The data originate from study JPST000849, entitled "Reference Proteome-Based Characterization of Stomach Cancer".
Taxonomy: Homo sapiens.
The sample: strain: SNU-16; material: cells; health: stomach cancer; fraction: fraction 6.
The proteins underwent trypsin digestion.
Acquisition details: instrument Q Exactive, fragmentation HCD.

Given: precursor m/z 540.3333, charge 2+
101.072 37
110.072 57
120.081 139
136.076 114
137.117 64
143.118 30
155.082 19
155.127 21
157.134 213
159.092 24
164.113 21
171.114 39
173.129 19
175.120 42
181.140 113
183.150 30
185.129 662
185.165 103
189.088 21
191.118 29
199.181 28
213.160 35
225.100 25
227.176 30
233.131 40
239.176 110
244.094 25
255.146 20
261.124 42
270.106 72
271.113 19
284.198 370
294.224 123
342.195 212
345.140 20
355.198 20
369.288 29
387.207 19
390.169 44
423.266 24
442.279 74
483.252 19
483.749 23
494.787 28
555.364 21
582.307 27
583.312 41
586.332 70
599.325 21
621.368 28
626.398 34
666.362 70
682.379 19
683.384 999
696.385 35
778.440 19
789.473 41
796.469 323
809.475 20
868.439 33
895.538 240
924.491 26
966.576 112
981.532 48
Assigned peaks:
136.076 imm. Y
143.118 int. AV-CO
157.134 a2
164.113 y1-NH3
171.114 int. AV
181.140 y1
185.129 b2
185.165 int. VL-CO
213.160 int. VL
233.131 int. PY-CO
261.124 int. PY
284.198 b3
294.224 y2
342.195 y5^2+
390.169 int. PYE
423.266 y3
586.332 y4
666.362 y5-NH3
683.384 y5
796.469 y6
895.538 y7
966.576 y8
Leading candidate: LAVLPYELR[Label:13C(6)]
P(correct): 0.99
Error: +3.6 ppm | Intensity explained: 73% | Bonds covered: 8 of 8 | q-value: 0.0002 | From protein: RNA-binding protein NOB1 (NOB1, Q9ULX3) | Position in protein: 46-54 | Species: Homo sapiens | Precursor neutral mass: 1078.652 Da | Order not fixed by the main ion series: none